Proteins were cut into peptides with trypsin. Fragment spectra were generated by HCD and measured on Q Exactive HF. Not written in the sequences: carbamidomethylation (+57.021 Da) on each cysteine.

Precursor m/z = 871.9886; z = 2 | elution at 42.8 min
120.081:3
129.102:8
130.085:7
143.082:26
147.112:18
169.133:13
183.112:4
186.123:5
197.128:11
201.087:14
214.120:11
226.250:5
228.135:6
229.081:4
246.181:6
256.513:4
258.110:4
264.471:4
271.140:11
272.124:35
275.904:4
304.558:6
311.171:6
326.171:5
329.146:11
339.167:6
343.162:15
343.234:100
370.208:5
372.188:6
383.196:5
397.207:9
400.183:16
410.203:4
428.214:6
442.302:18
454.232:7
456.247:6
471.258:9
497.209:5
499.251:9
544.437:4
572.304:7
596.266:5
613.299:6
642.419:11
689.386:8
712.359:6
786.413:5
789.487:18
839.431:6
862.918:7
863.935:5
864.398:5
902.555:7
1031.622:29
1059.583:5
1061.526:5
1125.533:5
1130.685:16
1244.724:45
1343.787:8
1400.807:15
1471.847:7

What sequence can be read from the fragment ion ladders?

Precursor record: m/z 871.9886 | charge 2+ | neutral mass 1741.963 Da.

The y ions, taken from the C-terminus, build up from water plus a proton (19.018):
y1 147.112: +128.094 = K
y2 246.181: +99.069 = V
y3 343.234: +97.053 = P
y4 442.302: +99.068 = V
y6 642.419: +200.117 = a mass that would fit L/I + S, or T + V
y7 789.487: +147.068 = F
y9 1031.622: +242.135 = a mass that would fit E + L/I, or K + N
y10 1130.685: +99.063 = V
y11 1244.724: +114.039 = N
y12 1343.787: +99.063 = V
y13 1400.807: +57.020 = G
y14 1471.847: +71.040 = A
Spacing between the final y ion and MH+: 271.12 = a mass that would fit D + R

b series (read from the N-terminus; start 1.007, a proton):
b2 143.082: +142.075 = a mass that would fit A + A
b3 272.124: +129.042 = E
b4 343.162: +71.038 = A
b5 400.183: +57.021 = G
b6 499.251: +99.068 = V
b7 613.299: +114.048 = N
b8 712.359: +99.060 = V

Combined: [142.075 Da]EAGVNV[242.135 Da]F[200.117 Da]VPVK. These steps give only the mass of each gap.

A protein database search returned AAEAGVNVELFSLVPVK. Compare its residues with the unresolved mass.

AA accounts for the 142.075 gap (calc. 142.074).
EL accounts for the 242.135 gap (calc. 242.127).
SL accounts for the 200.117 gap (calc. 200.116).
The whole peptide comes to 1741.961 Da, against 1741.963 measured.

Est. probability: 0.99
Annotation: 147.112 is y(1), 246.181 is y(2), 343.234 is y(3), 442.302 is y(4), 642.419 is y(6), 789.487 is y(7), 1031.622 is y(9), 1130.685 is y(10), 1244.724 is y(11), 1343.787 is y(12), 1400.807 is y(13), 1471.847 is y(14), 143.082 is b(2), 272.124 is b(3), 343.162 is b(4), 400.183 is b(5), 499.251 is b(6), 613.299 is b(7), 712.359 is b(8), 129.102 is y(1)-H2O, 130.085 is y(1)-NH3, 596.266 is b(7)-NH3, 372.188 is a(5), 471.258 is a(6), 169.133 is internal VP-CO, 186.123 is internal VN-CO, 197.128 is internal VP, 201.087 is internal AE, 214.120 is internal VN, 228.135 is internal AGV, 258.110 is internal EAG, 271.140 is internal GVN, 329.146 is internal AEAG, 370.208 is internal GVNV, 456.247 is internal NVEL, 120.081 is imm F